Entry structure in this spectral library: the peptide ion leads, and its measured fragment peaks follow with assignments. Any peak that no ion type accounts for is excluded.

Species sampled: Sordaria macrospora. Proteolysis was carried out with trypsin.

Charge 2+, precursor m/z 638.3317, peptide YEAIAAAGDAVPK
[129.102,4.6] (y1-H2O)
[136.076,52.3] (imm Y)
[147.113,5.4] (y1)
[157.134,12.7] (AI-CO internal)
[171.113,1.7] (AV internal)
[185.128,7.5] (AI internal)
[201.087,4.6] (EA internal)
[226.155,9.5] (y2-H2O)
[244.093,2.3] (AGD internal)
[244.165,65.3] (y2)
[256.166,5.5] (AIA internal)
[265.117,59.2] (a2)
[293.113,100.0] (b2)
[296.159,2.0] (EAI-H2O internal)
[314.171,4.4] (EAI internal)
[315.129,10.0] (AAGD internal)
[327.203,1.9] (AIAA internal)
[343.161,2.4] (GDAV internal)
[343.234,6.1] (y3)
[346.142,2.7] (b3-H2O)
[364.149,91.0] (b3)
[414.266,9.2] (y4)
[449.240,10.3] (a4)
[477.235,2.4] (b4)
[586.318,16.0] (y6)
[657.358,19.6] (y7)
[728.394,35.5] (y8)
[799.432,67.0] (y9)
[912.515,19.3] (y10)
[983.549,29.9] (y11)
[1112.583,2.1] (y12)
Conf.: high, 99%

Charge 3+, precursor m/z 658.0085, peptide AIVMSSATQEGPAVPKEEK
[147.113,3.6] (y1)
[157.134,71.9] (a2)
[185.129,60.7] (b2)
[212.105,4.5] (TQ-H2O internal)
[226.156,4.6] (PK internal)
[230.114,4.6] (TQ internal)
[258.147,3.8] (y2-H2O)
[276.157,6.5] (y2)
[284.197,27.3] (b3)
[355.200,3.5] (PKE internal)
[387.187,5.1] (y3-H2O)
[405.199,2.6] (y3)
[484.244,5.4] (PKEE internal)
[612.340,7.6] (y5-H2O)
[630.345,100.0] (y5)
[729.419,8.1] (y6)
[735.881,3.4] (y14 2+)
[770.888,3.9] (y15-NH3 2+)
[779.393,8.7] (y15 2+)
[836.400,1.7] (y16-NH3 2+)
[844.905,4.2] (y16 2+)
[894.443,1.9] (y17 2+)
[897.503,18.9] (y8)
[954.532,33.1] (y9)
[1065.572,3.3] (y10-H2O)
[1066.552,2.3] (y10-NH3)
[1083.557,11.2] (y10)
[1194.610,8.9] (y11-NH3)
[1211.644,2.3] (y11)
[1312.677,6.1] (y12)
[1539.766,5.5] (y15-H2O)
Conf.: high, 99%